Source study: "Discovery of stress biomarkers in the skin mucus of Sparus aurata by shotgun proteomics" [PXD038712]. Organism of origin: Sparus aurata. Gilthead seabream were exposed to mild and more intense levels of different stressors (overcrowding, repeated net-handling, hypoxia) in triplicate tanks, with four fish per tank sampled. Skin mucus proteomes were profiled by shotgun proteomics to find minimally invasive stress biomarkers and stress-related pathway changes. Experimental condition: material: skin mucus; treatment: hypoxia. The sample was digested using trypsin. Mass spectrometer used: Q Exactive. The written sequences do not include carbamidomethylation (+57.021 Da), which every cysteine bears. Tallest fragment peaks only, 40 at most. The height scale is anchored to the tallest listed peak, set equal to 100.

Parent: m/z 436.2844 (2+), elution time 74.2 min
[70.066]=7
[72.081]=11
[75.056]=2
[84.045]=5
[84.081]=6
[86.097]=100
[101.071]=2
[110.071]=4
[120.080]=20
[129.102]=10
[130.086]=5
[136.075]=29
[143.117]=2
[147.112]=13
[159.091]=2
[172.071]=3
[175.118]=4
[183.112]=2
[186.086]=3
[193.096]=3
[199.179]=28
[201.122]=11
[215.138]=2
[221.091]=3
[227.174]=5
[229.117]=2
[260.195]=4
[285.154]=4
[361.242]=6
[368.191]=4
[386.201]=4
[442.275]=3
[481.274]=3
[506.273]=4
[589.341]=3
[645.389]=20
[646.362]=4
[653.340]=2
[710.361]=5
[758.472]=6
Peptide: LLGNITLK (firm)
Modified residues: none
Elemental formula: C40H74N10O11
Precursor mass error: +0.5 ppm
Explained intensity: 61%
Bond coverage: 5 of 7
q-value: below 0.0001
From protein: non-specific serine/threonine protein kinase (zmp:0000000881, A0A671Y3S1)
Location: 59-66
Taxon: Sparus aurata
Measured neutral mass: 870.554 Da
Residues whose order the peaks leave open: G3-I5
Fragment annotation:
[70.066]=7 <unknown>
[72.081]=11 <unknown>
[75.056]=2 <unknown>
[84.045]=5 <unknown>
[84.081]=6 <imm K-NH3>
[86.097]=100 <imm L/I>
[101.071]=2 <unknown>
[110.071]=4 <unknown>
[120.080]=20 <unknown>
[129.102]=10 <y1-H2O>
[130.086]=5 <y1-NH3>
[136.075]=29 <unknown>
[143.117]=2 <unknown>
[147.112]=13 <y1>
[159.091]=2 <unknown>
[172.071]=3 <int(GN)>
[175.118]=4 <unknown>
[183.112]=2 <unknown>
[186.086]=3 <unknown>
[193.096]=3 <unknown>
[199.179]=28 <a2>
[201.122]=11 <unknown>
[215.138]=2 <int(IT)>
[221.091]=3 <unknown>
[227.174]=5 <b2>
[229.117]=2 <unknown>
[260.195]=4 <y2>
[285.154]=4 <int(LGN)>
[361.242]=6 <y3>
[368.191]=4 <unknown>
[386.201]=4 <int(GNIT)>
[442.275]=3 <unknown>
[481.274]=3 <unknown>
[506.273]=4 <unknown>
[589.341]=3 <unknown>
[645.389]=20 <y6>
[646.362]=4 <unknown>
[653.340]=2 <unknown>
[710.361]=5 <unknown>
[758.472]=6 <y7>